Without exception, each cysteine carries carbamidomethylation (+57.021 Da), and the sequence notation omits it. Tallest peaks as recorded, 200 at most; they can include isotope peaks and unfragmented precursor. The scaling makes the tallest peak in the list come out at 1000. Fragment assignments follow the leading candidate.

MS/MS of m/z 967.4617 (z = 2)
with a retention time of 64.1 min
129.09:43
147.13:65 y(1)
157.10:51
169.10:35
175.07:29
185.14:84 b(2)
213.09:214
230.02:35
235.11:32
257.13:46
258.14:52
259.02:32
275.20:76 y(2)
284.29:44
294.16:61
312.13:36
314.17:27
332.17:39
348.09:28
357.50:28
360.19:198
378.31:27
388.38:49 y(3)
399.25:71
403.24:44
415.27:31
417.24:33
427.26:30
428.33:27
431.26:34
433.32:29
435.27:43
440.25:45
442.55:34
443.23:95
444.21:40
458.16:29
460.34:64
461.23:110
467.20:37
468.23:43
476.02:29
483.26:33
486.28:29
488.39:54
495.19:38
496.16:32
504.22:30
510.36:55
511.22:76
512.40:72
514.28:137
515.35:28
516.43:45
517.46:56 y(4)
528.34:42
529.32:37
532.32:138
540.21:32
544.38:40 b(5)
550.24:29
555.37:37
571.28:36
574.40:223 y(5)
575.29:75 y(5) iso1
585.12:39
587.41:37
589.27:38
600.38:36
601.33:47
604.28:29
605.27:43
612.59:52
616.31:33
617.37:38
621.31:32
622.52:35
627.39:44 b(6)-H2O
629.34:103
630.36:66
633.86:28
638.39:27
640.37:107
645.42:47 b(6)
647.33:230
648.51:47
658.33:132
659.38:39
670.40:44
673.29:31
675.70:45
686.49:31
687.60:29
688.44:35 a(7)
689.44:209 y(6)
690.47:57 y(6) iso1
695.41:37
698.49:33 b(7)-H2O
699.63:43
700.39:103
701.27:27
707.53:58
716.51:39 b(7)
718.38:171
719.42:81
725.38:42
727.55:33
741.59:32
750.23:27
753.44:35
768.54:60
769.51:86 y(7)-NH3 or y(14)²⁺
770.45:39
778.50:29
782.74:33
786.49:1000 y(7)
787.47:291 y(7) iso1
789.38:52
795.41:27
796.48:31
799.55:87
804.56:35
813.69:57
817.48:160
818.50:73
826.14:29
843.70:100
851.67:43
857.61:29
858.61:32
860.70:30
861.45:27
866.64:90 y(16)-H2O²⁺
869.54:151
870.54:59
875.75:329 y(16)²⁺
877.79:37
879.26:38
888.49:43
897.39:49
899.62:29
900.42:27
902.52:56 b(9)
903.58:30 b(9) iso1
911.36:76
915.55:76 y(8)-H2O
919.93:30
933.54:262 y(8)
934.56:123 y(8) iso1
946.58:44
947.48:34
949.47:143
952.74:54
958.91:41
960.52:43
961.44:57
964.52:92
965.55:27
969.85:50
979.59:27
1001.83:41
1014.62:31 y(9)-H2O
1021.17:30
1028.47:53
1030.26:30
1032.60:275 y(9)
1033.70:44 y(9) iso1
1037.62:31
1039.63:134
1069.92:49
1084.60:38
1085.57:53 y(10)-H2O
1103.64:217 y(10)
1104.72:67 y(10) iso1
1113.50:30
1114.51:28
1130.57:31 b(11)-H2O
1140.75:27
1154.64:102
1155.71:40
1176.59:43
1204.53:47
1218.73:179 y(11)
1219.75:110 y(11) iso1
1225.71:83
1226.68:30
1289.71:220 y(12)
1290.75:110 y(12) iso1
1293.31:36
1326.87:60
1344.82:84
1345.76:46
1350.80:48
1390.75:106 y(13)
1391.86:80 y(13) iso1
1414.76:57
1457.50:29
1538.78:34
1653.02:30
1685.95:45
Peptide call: IAPDFTADAVM(ox)PN(deam)GEIQK (95%)
PTMs: oxidation on M11 and deamidation on N13; Elemental formula: C84H132N20O30S; Monoisotopic mass: 1932.9139 Da; Intensity explained: 37%; Backbone bonds with an ion: 14 of 17; From protein: Peroxiredoxin PRX3 (PRX3, A0A125YZK4); Organism: Toxoplasma gondii; Neutral mass: 1932.909 Da

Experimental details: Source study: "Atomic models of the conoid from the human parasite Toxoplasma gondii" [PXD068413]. Sample source (organism): Toxoplasma gondii. The proteins had been digested by trypsin. Instrument of acquisition: Orbitrap Eclipse. Fragments were measured at unit resolution, so match them within 0.5 m/z.